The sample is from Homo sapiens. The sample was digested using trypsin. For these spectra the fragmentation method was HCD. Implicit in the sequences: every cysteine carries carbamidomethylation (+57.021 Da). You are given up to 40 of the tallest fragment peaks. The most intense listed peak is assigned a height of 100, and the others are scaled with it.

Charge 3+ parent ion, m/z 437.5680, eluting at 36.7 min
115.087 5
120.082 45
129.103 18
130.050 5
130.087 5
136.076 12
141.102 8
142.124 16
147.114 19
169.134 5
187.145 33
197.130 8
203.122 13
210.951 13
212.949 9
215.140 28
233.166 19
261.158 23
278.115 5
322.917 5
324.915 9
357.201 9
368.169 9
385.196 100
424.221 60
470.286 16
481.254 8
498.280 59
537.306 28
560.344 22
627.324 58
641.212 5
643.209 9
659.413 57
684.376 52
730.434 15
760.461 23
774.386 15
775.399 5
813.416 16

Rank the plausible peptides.
RNNLEFIYNK 0.99

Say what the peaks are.
147.114 (y1) | 261.158 (y2) | 424.221 (y3) | 537.306 (y4) | 684.376 (y5) | 813.416 (y6) | 385.196 (b3) | 498.280 (b4) | 627.324 (b5) | 774.386 (b6) | 129.103 (y1-H2O) | 130.087 (y1-NH3) | 368.169 (b3-NH3) | 481.254 (b4-NH3) | 357.201 (a3) | 470.286 (a4) | 278.115 (internal YN) | 120.082 (Imm-F) | 136.076 (Imm-Y)

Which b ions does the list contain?
b3, b4, b5 and b6.

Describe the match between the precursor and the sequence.
Calculation gives m/z 437.5666, hence an error of +3.3 ppm.